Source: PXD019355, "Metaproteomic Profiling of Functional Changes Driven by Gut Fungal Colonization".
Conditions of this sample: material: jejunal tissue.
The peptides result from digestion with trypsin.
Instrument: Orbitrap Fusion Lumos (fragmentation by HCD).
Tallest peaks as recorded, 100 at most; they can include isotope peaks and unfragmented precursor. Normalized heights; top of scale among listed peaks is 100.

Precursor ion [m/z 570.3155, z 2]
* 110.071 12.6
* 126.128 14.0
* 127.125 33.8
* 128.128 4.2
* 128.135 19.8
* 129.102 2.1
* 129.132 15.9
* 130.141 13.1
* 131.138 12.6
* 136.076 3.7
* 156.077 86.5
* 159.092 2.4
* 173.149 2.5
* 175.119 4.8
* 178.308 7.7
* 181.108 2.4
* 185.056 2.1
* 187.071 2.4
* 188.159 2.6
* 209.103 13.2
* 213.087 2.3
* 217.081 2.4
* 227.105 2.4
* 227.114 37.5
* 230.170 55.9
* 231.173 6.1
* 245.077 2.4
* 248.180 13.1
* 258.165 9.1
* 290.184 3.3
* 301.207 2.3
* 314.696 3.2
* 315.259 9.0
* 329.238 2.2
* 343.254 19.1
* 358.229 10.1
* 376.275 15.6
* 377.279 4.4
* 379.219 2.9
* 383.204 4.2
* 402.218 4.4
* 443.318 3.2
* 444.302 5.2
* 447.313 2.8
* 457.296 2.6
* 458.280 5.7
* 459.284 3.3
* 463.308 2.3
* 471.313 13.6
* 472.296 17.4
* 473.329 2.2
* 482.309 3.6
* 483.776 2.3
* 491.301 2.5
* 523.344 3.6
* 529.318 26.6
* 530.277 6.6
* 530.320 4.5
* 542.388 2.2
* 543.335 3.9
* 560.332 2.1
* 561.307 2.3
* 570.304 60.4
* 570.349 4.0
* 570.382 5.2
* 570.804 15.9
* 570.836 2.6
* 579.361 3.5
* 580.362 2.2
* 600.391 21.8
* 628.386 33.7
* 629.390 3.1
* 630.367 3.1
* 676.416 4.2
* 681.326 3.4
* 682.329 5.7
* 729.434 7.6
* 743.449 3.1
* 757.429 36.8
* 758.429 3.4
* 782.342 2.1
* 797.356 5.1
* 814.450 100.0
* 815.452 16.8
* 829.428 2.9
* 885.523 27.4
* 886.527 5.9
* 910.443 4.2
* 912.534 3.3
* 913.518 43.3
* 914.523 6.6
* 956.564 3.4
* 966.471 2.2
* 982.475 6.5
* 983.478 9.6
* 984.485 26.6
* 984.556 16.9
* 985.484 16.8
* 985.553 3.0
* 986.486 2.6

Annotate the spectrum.
y1 (156.077), y2 (227.114), y4 (383.204), b1 (343.254), b2 (472.296), b3 (529.318), b4 (628.386), b5 (757.429), b6 (814.450), b7 (913.518), b8 (984.556), y2-H2O (209.103), a1 (315.259), a2 (444.302), a4 (600.391), a5 (729.434), a7 (885.523), a8 (956.564), parent-H2O++ (561.307), int(EG) (187.071), immonium H (110.071), cleaved tag (230.170), reporter ion (126.128), reporter ion (127.125), reporter ion (128.128), reporter ion (128.135), reporter ion (129.132), reporter ion (130.141), reporter ion (131.138), cleaved tag M+1 (231.173), b3 M+1 (530.320), b4 M+1 (629.390), b5 M+1 (758.429), b6 M+1 (815.452), a7 M+1 (886.527), b7 M+1 (914.523), b8 M+1 (985.553)

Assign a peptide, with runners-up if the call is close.
(tmt)-LEGVEGVAH, confident, 99%

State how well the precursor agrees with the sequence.
The calculated m/z comes out at 570.3165, for an error of -1.8 ppm.

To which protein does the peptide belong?
Cytoplasmic dynein 1 heavy chain 1 (Dync1h1, Q9JHU4), residues 2242 to 2250.

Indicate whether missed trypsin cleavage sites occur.
No.

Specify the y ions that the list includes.
y1, y2 and y4.